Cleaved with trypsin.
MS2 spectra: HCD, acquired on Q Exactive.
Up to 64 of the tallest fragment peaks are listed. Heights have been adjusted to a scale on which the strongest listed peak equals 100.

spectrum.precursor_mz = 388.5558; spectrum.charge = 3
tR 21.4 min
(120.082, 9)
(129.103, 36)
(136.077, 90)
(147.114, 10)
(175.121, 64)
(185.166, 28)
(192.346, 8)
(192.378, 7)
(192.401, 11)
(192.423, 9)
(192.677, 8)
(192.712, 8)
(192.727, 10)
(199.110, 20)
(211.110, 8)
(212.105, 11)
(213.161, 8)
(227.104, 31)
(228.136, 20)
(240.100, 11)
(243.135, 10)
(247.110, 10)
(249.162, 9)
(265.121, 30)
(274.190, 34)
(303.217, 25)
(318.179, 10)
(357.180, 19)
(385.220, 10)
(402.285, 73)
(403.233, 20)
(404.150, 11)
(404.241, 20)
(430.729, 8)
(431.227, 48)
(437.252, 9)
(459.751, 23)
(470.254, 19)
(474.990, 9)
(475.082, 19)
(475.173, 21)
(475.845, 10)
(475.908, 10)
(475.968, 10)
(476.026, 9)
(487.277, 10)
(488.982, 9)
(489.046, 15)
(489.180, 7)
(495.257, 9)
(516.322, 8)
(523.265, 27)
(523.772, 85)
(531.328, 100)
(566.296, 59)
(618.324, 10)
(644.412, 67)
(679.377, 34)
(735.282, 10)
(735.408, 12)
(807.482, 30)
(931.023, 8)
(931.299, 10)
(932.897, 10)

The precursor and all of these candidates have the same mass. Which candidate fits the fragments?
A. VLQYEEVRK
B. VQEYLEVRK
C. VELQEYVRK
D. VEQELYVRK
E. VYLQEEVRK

Best fit: B
Matches among the b and y ions: 5 for A, 9 for B, 4 for C, 6 for D and 4 for E.

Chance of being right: 0.99
Interpreted peaks: 147.114 (y1), 303.217 (y2), 402.285 (y3), 531.328 (y4), 644.412 (y5), 807.482 (y6), 404.241 (y6(2+)), 228.136 (b2), 357.180 (b3), 129.103 (y1-18), 211.110 (b2-17), 385.220 (int EVR), 136.077 (immonium Y)